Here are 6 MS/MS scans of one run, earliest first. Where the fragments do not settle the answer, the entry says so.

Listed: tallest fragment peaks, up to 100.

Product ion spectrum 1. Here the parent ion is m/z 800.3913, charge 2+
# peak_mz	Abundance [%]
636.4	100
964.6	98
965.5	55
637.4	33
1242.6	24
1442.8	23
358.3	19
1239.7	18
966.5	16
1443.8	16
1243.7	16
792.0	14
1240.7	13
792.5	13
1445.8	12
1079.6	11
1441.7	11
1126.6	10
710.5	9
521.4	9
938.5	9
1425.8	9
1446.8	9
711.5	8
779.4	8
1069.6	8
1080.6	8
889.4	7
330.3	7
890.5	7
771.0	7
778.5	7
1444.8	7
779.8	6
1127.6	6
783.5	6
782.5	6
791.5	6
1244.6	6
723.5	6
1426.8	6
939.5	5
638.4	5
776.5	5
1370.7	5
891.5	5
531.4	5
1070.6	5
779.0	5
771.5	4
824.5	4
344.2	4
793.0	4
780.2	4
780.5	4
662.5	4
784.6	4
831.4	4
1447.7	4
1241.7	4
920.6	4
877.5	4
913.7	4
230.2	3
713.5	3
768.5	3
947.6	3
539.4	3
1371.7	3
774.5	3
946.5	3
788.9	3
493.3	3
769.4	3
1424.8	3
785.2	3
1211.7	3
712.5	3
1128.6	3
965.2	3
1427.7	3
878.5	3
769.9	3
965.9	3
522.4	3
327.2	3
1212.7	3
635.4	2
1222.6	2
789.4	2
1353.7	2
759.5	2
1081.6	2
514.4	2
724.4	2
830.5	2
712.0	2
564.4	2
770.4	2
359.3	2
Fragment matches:
531.4 → y4
662.5 → y5
776.5 → y6
877.5 → y7
964.6 → y8
1079.6 → y9
1242.6 → y10
358.3 → b1
521.4 → b2
636.4 → b3
723.5 → b4
824.5 → b5
938.5 → b6
1069.6 → b7
1126.6 → b8
1239.7 → b9
1425.8 → b10
344.2 → y2-NH3
514.4 → y4-NH3
759.5 → y6-NH3
946.5 → y8-H2O
947.6 → y8-NH3
920.6 → b6-H2O
1222.6 → b9-NH3
330.3 → a1
493.3 → a2
1211.7 → a9
359.3 → b1 isotope
522.4 → b2 isotope
637.4 → b3 isotope
724.4 → b4 isotope
878.5 → y7 isotope
939.5 → b6 isotope
1070.6 → b7 isotope
1080.6 → y9 isotope
1127.6 → b8 isotope
1240.7 → b9 isotope
1243.7 → y10 isotope
1426.8 → b10 isotope
Interpretation: [+229.1629]-QYN[+0.9840]STNMGLWR, probability 0.99

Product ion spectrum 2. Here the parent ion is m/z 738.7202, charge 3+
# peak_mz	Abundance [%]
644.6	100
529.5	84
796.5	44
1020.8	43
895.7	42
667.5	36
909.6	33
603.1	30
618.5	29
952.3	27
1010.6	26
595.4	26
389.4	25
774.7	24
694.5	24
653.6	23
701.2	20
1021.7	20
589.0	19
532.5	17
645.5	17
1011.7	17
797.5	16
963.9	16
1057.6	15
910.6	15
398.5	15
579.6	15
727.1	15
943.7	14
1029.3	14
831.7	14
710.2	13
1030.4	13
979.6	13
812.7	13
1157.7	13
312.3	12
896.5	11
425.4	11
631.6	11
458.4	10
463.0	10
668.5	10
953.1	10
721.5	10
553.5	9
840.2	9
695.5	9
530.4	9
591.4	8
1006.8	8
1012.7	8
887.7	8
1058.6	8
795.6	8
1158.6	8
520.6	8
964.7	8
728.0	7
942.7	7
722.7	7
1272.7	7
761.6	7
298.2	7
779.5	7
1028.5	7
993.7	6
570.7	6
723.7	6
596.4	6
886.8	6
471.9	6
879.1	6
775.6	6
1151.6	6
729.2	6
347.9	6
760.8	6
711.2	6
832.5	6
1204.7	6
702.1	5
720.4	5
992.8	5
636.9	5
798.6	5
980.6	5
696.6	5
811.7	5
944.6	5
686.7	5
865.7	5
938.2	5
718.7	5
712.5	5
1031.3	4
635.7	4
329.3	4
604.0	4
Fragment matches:
312.3 → y2
425.4 → y3
553.5 → y4
667.5 → y5
796.5 → y6
909.6 → y7
1010.6 → y8
1157.7 → y9
579.6 → y9²⁺
1272.7 → y10
636.9 → y10²⁺
879.1 → y14²⁺
943.7 → y15²⁺
329.3 → b1
458.4 → b2
595.4 → b3
298.2 → b3²⁺
694.5 → b4
347.9 → b4²⁺
795.6 → b5
398.5 → b5²⁺
942.7 → b6
471.9 → b6²⁺
1057.6 → b7
529.5 → b7²⁺
1204.7 → b8
603.1 → b8²⁺
653.6 → b9²⁺
710.2 → b10²⁺
774.7 → b11²⁺
831.7 → b12²⁺
895.7 → b13²⁺
952.3 → b14²⁺
1020.8 → b15²⁺
779.5 → y6-NH3
644.6 → b9-H2O²⁺
596.4 → b3 isotope
668.5 → y5 isotope
695.5 → b4 isotope
797.5 → y6 isotope
910.6 → y7 isotope
1011.7 → y8 isotope
1058.6 → b7 isotope
1158.6 → y9 isotope
Interpretation: [+229.1629]-VEHVTFN[+0.9840]FTLENQIHR, probability 0.99

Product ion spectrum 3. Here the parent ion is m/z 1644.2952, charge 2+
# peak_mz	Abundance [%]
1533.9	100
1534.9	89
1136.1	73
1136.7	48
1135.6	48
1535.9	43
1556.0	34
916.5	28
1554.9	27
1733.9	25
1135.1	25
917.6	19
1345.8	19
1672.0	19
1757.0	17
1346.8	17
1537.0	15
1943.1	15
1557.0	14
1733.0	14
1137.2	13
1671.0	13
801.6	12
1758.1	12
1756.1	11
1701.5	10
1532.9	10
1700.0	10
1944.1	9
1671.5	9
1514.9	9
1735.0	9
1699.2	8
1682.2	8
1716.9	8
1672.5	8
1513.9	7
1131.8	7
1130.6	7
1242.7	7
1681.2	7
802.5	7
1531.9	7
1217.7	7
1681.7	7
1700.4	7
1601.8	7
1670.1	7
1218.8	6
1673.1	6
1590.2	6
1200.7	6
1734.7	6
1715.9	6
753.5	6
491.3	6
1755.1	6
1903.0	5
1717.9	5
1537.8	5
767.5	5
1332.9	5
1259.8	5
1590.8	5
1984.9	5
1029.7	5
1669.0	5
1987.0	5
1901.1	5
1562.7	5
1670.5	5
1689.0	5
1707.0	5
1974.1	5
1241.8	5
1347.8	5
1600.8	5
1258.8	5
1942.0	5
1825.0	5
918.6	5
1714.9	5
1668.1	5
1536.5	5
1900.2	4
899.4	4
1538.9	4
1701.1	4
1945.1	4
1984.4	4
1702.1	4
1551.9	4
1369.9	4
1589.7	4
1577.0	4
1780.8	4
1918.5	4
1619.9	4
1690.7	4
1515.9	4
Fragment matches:
491.3 → y2
753.5 → y4
1029.7 → y6
1130.6 → y7
1258.8 → y8
1554.9 → y11
1756.1 → y13
1942.0 → y14
1135.6 → y17²⁺
801.6 → b5
1217.7 → b9
1345.8 → b10
1531.9 → b11
1733.0 → b13
1241.8 → y8-NH3
1369.9 → y9-NH3
899.4 → b6-NH3
1200.7 → b9-NH3
1513.9 → b11-H2O
1514.9 → b11-NH3
1600.8 → b12-H2O
1601.8 → b12-NH3
1714.9 → b13-H2O
1715.9 → b13-NH3
916.5 → b6 or y5
802.5 → b5 isotope
1218.8 → b9 isotope
1346.8 → b10 isotope
1515.9 → b11-NH3 isotope
1716.9 → b13-NH3 isotope
Interpretation: [+229.1629]-VDQNDN[+0.9840]TSLQWSNPAQQTLYFDDK[+229.1629] at M+1, probability 0.70; [+229.1629]-VDQN[+0.9840]DN[+0.9840]TSLQWSNPAQQTLYFDDK[+229.1629], probability 0.05

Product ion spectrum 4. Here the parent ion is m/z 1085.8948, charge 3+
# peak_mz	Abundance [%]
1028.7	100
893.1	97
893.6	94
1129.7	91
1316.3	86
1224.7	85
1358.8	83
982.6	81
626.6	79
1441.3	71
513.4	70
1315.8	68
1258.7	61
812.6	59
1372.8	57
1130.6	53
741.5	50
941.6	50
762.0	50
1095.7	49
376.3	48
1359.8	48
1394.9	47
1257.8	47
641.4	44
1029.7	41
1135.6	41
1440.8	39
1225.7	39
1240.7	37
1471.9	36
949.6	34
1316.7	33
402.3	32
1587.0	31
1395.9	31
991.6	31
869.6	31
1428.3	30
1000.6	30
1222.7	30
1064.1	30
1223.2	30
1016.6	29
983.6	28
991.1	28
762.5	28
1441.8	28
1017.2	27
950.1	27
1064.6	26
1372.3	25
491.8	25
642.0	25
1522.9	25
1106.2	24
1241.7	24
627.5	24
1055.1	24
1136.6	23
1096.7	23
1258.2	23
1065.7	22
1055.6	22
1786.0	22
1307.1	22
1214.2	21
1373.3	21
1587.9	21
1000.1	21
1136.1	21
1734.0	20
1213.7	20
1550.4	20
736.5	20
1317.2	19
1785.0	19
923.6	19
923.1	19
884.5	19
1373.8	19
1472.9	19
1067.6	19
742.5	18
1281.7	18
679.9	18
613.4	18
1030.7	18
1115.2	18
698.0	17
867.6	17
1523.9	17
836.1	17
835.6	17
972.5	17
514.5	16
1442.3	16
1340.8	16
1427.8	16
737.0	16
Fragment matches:
376.3 → y1
513.4 → y2
626.6 → y3
812.6 → y5
941.6 → y6
1028.7 → y7
1129.7 → y8
1257.8 → y9
1358.8 → y10
679.9 → y10²⁺
1471.9 → y11
736.5 → y11²⁺
1587.0 → y12
1734.0 → y13
867.6 → y13²⁺
1016.6 → y16²⁺
1427.8 → y23²⁺
402.3 → b2
869.6 → b6
982.6 → b7
491.8 → b7²⁺
1095.7 → b8
1224.7 → b9
1281.7 → b10
641.4 → b10²⁺
1394.9 → b11
698.0 → b11²⁺
1522.9 → b12
762.0 → b12²⁺
835.6 → b13²⁺
1785.0 → b14
893.1 → b14²⁺
949.6 → b15²⁺
1000.1 → b16²⁺
1064.1 → b17²⁺
1222.7 → b20²⁺
1315.8 → b22²⁺
1372.3 → b23²⁺
1440.8 → b24²⁺
923.6 → y6-H2O
1340.8 → y10-H2O
1055.1 → b17-H2O²⁺
1213.7 → b20-H2O²⁺
741.5 → y4 or b5
1258.2 → y20²⁺ or b21²⁺
514.5 → y2 isotope
627.5 → y3 isotope
983.6 → b7 isotope
1029.7 → y7 isotope
1096.7 → b8 isotope
1130.6 → y8 isotope
1225.7 → b9 isotope
1359.8 → y10 isotope
1395.9 → b11 isotope
1472.9 → y11 isotope
1523.9 → b12 isotope
1587.9 → y12 isotope
1786.0 → b14 isotope
Interpretation: [+229.1629]-GDTHTQILEGLQFN[+0.9840]LTQTSEADIHK[+229.1629], probability 0.98

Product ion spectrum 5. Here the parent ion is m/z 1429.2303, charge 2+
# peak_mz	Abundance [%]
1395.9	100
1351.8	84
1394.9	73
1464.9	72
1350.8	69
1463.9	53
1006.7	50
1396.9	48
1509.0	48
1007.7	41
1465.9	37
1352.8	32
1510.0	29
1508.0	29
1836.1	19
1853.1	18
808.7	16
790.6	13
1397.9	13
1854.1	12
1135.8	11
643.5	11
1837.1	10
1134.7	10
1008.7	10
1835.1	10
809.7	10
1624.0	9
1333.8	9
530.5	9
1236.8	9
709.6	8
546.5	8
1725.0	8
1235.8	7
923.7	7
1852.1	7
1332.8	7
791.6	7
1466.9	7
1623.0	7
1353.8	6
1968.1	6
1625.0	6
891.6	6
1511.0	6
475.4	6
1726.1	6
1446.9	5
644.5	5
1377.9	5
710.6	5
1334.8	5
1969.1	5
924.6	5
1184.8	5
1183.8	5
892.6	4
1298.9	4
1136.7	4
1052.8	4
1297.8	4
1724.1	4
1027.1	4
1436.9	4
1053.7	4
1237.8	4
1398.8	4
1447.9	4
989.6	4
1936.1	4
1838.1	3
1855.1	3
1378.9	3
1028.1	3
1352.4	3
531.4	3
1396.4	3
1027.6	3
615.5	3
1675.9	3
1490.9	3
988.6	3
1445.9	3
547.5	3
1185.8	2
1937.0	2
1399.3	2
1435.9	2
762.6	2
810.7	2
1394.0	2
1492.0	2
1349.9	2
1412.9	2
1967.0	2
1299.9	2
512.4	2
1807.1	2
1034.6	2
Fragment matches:
475.4 → y2
546.5 → y3
709.6 → y4
808.7 → y5
923.7 → y6
1052.8 → y7
1183.8 → y8
1297.8 → y9
1394.9 → y10
1508.0 → y11
1623.0 → y12
1724.1 → y13
1852.1 → y14
1967.0 → y15
530.5 → b3
643.5 → b4
790.6 → b5
891.6 → b6
1006.7 → b7
1134.7 → b8
1235.8 → b9
1350.8 → b10
1463.9 → b11
1377.9 → y10-NH3
1490.9 → y11-NH3
1835.1 → y14-NH3
512.4 → b3-H2O
988.6 → b7-H2O
989.6 → b7-NH3
1332.8 → b10-H2O
1333.8 → b10-NH3
1445.9 → b11-H2O
1446.9 → b11-NH3
615.5 → a4
762.6 → a5
1435.9 → a11
531.4 → b3 isotope
547.5 → y3 isotope
644.5 → b4 isotope
809.7 → y5 isotope
892.6 → b6 isotope
924.6 → y6 isotope
1334.8 → b10-NH3 isotope
1378.9 → y10-NH3 isotope
1447.9 → b11-NH3 isotope
1492.0 → y11-NH3 isotope
Interpretation: [+229.1629]-ATQLFTN[+0.9840]QTDIPNMEDVYAVK[+229.1629], probability 0.95

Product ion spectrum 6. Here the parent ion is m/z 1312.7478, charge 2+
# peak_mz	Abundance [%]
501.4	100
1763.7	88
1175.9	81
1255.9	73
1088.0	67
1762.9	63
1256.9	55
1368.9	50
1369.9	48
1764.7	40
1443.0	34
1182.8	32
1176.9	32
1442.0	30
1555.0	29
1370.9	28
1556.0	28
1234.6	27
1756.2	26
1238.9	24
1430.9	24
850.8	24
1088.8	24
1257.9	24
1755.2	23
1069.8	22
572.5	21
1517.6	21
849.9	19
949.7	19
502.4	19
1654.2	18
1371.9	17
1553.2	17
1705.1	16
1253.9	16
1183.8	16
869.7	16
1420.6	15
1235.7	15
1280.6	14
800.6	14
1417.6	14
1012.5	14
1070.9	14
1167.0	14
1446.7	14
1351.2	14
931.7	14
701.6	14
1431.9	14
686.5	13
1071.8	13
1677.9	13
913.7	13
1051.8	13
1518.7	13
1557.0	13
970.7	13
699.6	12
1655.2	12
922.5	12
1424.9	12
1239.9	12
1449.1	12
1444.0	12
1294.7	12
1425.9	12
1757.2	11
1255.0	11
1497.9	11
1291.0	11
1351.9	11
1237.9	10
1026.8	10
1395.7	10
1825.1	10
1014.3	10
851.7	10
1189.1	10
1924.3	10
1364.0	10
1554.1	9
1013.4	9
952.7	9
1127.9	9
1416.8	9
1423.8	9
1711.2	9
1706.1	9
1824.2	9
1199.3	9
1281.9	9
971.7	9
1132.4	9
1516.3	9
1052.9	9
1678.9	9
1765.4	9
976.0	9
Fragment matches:
572.5 → y5
701.6 → y6
800.6 → y7
913.7 → y8
1026.8 → y9
1127.9 → y10
1255.9 → y11
1370.9 → y12
1442.0 → y13
1555.0 → y14
1654.2 → y15
1755.2 → y16
501.4 → b3
869.7 → b7
970.7 → b8
1069.8 → b9
1182.8 → b10
1253.9 → b11
1368.9 → b12
1711.2 → b15
1824.2 → b16
1237.9 → y11-H2O
1238.9 → y11-NH3
1424.9 → y13-NH3
952.7 → b8-H2O
1051.8 → b9-H2O
502.4 → b3 isotope
971.7 → b8 isotope
1052.9 → b9-H2O isotope
1070.9 → b9 isotope
1183.8 → b10 isotope
1239.9 → y11-NH3 isotope
1255.0 → b11 isotope
1256.9 → y11 isotope
1369.9 → b12 isotope
1371.9 → y12 isotope
1425.9 → y13-NH3 isotope
1556.0 → y14 isotope
1655.2 → y15 isotope
1756.2 → y16 isotope
1825.1 → b16 isotope
Interpretation: [+229.1629]-GVDGPTLTVLAN[+0.9840]QTLLVEGQVIR at M+1, probability 0.90

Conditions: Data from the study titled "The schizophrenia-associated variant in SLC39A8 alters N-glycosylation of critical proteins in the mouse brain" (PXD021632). Material from Mus musculus was analysed. The study asks whether the schizophrenia-associated A391T variant of the manganese transporter SLC39A8 changes protein N-glycosylation in the brain, using homozygous knock-in mice compared with wild type. Cortex N-glycopeptides from several mice were enriched, TMT-labelled, pooled and fractionated by high-pH reversed phase. These runs are fractions of one multiplexed pool. Cortex lysed in SDS, S-trap tryptic digestion, N-glycopeptide enrichment by HILIC and multi-lectin (ConA, WGA, RCA120), PNGase F deglycosylation, TMT 10-plex labelling, high-pH fractionation into 15 fractions, Orbitrap Fusion Lumos LC-MS/MS. Sample conditions: material: cerebral cortex; time: adult; extract: N-glycopeptides (HILIC and multi-lectin enrichment, PNGase F deglycosylated); fraction: 9. Protease used: trypsin. The peptide ions were fragmented by CID; the mass spectrometer was Orbitrap Fusion Lumos. Fragments were measured at unit resolution, so match them within 0.5 m/z.